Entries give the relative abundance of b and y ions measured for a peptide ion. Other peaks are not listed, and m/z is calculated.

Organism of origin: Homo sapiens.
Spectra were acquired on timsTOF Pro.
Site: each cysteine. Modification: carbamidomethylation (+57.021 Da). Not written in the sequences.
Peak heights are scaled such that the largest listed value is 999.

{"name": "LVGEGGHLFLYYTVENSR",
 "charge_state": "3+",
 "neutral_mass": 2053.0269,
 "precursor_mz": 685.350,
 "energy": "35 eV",
 "ms2": {"376.194": [468, "y3"],"456.245": [683, "b5"],"505.237": [367, "y4"],"604.305": [557, "y5"],"675.348": [449, "b12(2+)"],"705.353": [512, "y6"],"868.416": [999, "y7"],"910.478": [557, "b9"],"1144.563": [379, "y9"],"1186.625": [215, "b11"],"1291.632": [398, "y10"]}}

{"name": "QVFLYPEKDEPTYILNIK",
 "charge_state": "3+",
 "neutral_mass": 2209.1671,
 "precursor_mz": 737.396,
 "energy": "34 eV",
 "ms2": {"228.134": [434, "b2"],"375.203": [239, "b3"],"481.289": [612, "y8(2+)"],"487.324": [369, "y4"],"488.287": [156, "b4"],"600.408": [456, "y5"],"625.309": [521, "b10(2+)"],"651.350": [474, "b5"],"667.372": [655, "y11(2+)"],"724.359": [185, "b12(2+)"],"731.893": [478, "y12(2+)"],"763.471": [409, "y6"],"780.419": [261, "y13(2+)"],"861.951": [999, "y14(2+)"],"862.432": [742, "b14(2+)"],"864.519": [333, "y7"],"918.493": [33, "y15(2+)"],"918.975": [518, "b15(2+)"],"961.572": [195, "y8"],"992.027": [594, "y16(2+)"],"1041.562": [514, "y17(2+)"],"1090.614": [264, "y9"],"1205.641": [76, "y10"],"1249.610": [271, "b10"]}}

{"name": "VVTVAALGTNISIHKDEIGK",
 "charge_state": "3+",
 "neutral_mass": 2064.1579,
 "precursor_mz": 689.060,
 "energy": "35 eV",
 "ms2": {"199.144": [268, "b2"],"300.192": [172, "b3"],"317.218": [407, "y3"],"345.195": [250, "y6(2+)"],"399.260": [281, "b4"],"446.261": [341, "y4"],"470.297": [243, "b5"],"513.783": [220, "y9(2+)"],"541.334": [134, "b6"],"561.288": [215, "y5"],"570.325": [369, "y10(2+)"],"627.346": [220, "y11(2+)"],"654.419": [142, "b7"],"677.870": [212, "y12(2+)"],"689.383": [569, "y6"],"706.381": [523, "y13(2+)"],"762.923": [235, "y14(2+)"],"798.441": [642, "y15(2+)"],"826.442": [756, "y7"],"833.960": [999, "y16(2+)"],"874.981": [336, "b17(2+)"],"883.494": [392, "y17(2+)"],"934.018": [324, "y18(2+)"],"939.526": [144, "y8"],"983.552": [253, "y19(2+)"],"1026.558": [311, "y9"],"1139.642": [200, "y10"],"1239.731": [149, "b13"],"1253.685": [324, "y11"],"1354.733": [349, "y12"],"1411.754": [119, "y13"],"1524.838": [48, "y14"],"1595.875": [235, "y15"]}}

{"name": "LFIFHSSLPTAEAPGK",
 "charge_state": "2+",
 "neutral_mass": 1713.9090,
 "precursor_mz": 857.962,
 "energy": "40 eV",
 "ms2": {"372.224": [566, "y4"],"374.244": [661, "b3"],"501.267": [573, "y5"],"521.312": [529, "b4"],"572.304": [764, "y6"],"658.371": [543, "b5"],"745.403": [521, "b6"],"770.404": [999, "y8"],"832.435": [573, "b7"],"945.519": [411, "b8"],"970.520": [558, "y10"],"1057.552": [198, "y11"],"1194.611": [500, "y12"],"1414.737": [162, "b13"]}}